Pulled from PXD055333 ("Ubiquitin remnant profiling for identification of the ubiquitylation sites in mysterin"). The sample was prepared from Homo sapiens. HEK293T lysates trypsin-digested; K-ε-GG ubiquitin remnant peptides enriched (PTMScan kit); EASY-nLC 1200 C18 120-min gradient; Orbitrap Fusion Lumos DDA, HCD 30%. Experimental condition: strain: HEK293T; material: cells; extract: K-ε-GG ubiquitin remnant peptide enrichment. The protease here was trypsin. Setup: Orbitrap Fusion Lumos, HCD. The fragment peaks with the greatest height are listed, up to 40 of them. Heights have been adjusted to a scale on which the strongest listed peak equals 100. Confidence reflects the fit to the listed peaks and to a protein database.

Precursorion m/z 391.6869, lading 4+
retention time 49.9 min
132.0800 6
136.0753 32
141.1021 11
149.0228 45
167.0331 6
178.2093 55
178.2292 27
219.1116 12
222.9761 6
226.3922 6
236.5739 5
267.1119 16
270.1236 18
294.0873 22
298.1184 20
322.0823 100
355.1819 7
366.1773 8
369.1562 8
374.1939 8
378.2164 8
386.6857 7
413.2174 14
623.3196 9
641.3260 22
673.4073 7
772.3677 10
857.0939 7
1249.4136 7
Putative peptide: EWAK[GG]YMEVHEK [90%]
Share of listed intensity explained: 25% | Species: Homo sapiens
Annotated peaks:
413.2174	y3 +HEK
641.3260	y5 +EV
772.3677	y6 +M
386.6857	y6^2
623.3196	y5-H2O
298.1184	b2-H2O
369.1562	b3-H2O
366.1773	EVH internal
136.0753	imm(Y)